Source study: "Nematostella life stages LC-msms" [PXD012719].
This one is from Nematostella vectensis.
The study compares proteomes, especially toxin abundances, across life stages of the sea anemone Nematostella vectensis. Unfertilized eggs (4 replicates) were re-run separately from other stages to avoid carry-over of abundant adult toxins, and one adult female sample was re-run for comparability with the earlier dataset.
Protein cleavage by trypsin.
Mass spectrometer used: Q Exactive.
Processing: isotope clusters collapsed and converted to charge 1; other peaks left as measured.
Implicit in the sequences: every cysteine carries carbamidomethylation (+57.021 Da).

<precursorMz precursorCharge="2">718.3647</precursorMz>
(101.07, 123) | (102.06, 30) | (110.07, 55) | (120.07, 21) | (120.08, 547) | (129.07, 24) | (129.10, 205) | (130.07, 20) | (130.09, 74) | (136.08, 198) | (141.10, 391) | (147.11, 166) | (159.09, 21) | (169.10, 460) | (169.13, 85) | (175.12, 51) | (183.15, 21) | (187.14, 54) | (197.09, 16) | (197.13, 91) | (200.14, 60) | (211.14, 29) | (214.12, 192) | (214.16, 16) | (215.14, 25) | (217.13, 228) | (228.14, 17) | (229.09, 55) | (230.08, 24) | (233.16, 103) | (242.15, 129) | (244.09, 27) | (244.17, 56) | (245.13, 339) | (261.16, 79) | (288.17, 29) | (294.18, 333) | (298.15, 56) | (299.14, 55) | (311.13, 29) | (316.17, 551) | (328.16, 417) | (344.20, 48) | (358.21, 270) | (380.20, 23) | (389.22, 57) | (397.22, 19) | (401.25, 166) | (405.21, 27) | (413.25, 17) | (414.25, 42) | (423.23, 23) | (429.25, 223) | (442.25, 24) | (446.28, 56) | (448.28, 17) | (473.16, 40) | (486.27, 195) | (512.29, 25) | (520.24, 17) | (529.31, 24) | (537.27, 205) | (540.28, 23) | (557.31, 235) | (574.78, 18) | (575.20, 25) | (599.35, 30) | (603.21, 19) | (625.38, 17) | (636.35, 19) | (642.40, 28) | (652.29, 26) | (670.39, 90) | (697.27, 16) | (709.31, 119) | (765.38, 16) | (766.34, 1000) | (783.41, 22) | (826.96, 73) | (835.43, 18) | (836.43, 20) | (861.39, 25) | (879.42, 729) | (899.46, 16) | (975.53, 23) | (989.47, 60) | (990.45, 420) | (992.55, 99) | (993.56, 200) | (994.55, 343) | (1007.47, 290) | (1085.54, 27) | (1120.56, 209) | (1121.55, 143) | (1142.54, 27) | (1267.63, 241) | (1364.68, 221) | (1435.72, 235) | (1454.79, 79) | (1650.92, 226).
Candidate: APFLQIGGDNEFK
Estimated confidence: 99%
Competing matches: none close
Intensity explained: 73%
Bonds covered: 12 of 12
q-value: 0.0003
From protein: NodB homology domain-containing protein (NEMVEDRAFT_v1g140878, A7T0W4)
Position in protein: 140-152
Protein's organism: Nematostella vectensis
Order not fixed by the main ion series: none
Fragment assignments:
m/z 101.07: Imm-Q
m/z 102.06: Imm-E
m/z 120.08: Imm-F
m/z 129.10: y1-H2O
m/z 130.09: y1-NH3
m/z 141.10: a2
m/z 147.11: y1
m/z 169.10: b2
m/z 214.16: internal LQ-CO
m/z 217.13: internal PF-CO
m/z 228.14: internal IGG
m/z 230.08: internal DN
m/z 233.16: internal FL-CO
m/z 242.15: internal LQ
m/z 244.09: internal NE
m/z 245.13: internal PF
m/z 261.16: internal FL
m/z 288.17: a3
m/z 294.18: y2
m/z 298.15: b3-H2O
m/z 316.17: b3
m/z 358.21: internal PFL
m/z 389.22: internal FLQ
m/z 401.25: a4
m/z 405.21: y3-H2O
m/z 423.23: y3
m/z 429.25: b4
m/z 486.27: internal PFLQ
m/z 520.24: y4-NH3
m/z 529.31: a5
m/z 537.27: y4
m/z 540.28: b5-NH3
m/z 557.31: b5
m/z 642.40: a6
m/z 652.29: y5
m/z 670.39: b6
m/z 709.31: y6
m/z 766.34: y7
m/z 879.42: y8
m/z 899.46: b9
m/z 989.47: y9-H2O
m/z 990.45: y9-NH3
m/z 1007.47: y9
m/z 1120.56: y10
m/z 1142.54: b11
m/z 1267.63: y11
m/z 1364.68: y12
m/z 1435.72: precursor